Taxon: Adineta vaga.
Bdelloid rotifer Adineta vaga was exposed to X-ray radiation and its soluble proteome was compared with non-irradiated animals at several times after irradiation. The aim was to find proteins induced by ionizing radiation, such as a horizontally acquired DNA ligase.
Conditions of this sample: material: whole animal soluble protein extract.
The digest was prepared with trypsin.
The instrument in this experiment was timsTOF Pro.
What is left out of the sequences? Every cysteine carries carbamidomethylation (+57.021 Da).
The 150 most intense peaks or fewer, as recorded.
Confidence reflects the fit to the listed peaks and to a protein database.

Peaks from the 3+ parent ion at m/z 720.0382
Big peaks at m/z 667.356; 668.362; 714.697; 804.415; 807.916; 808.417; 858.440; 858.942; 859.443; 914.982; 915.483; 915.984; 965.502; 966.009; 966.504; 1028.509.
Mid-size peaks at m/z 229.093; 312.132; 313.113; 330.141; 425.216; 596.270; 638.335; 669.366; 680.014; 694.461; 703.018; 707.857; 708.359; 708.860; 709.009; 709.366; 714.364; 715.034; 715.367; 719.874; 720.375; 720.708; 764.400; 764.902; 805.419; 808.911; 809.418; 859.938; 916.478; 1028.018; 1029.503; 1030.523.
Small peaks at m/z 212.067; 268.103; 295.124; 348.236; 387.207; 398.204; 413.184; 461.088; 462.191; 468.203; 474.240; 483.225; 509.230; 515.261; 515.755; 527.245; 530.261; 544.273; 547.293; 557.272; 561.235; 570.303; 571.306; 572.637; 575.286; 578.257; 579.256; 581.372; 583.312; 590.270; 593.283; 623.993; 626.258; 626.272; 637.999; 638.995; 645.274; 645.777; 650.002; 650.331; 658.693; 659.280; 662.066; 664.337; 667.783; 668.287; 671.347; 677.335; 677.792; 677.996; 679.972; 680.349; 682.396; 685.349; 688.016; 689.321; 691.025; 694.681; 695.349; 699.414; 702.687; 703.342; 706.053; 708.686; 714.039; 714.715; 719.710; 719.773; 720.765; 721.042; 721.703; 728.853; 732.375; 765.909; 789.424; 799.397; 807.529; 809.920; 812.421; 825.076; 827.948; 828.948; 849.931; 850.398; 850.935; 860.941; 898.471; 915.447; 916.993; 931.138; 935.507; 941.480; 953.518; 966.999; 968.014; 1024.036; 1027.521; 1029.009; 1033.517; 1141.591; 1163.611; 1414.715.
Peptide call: NNTLTSICLISHHPFFTR, 0.99
Mods: only the fixed ones; Chemical formula: C96H148N28O27S; Error: +6.4 ppm; Matched intensity: 66%; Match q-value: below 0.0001; Residues the ladder does not order: C8-L9, F15-R18
Matched peaks: y4 at 570.303, y5 at 667.356, y6 at 804.415, y7 at 941.480, y8 at 1028.509, y9 at 1141.591, y9^2 at 571.306, y11 at 1414.715, y11^2 at 707.857, y12^2 at 764.400, y13^2 at 807.916, y14^2 at 858.440, y15^2 at 914.982, y16^2 at 965.502, b2 at 229.093, b3 at 330.141, b5 at 544.273, y13-17^2 at 799.397, y14-17^2 at 849.931, b2-17 at 212.067, b3-18 at 312.132, b3-17 at 313.113, b4-18 at 425.216, b5-17 at 527.245, precursor-17^3 at 714.364, internal ICL at 387.207, internal SICL at 474.240, y5 M+1 at 668.362, y5 M+2 at 669.366, y11^2 M+1 at 708.359, y11^2 M+2 at 708.860, y11^2 M+3 at 709.366, precursor-17^3 M+1 at 714.697, precursor-17^3 M+2 at 715.034, precursor-17^3 M+3 at 715.367, y12^2 M+1 at 764.902, y6 M+1 at 805.419, y13^2 M+1 at 808.417, y13^2 M+2 at 808.911, y13^2 M+3 at 809.418, y14^2 M+1 at 858.942, y14^2 M+2 at 859.443, y14^2 M+3 at 859.938, y15^2 M+1 at 915.483, y15^2 M+2 at 915.984, y15^2 M+3 at 916.478, y16^2 M+1 at 966.009, y16^2 M+2 at 966.504, y16^2 M+3 at 966.999, y8 M+1 at 1029.503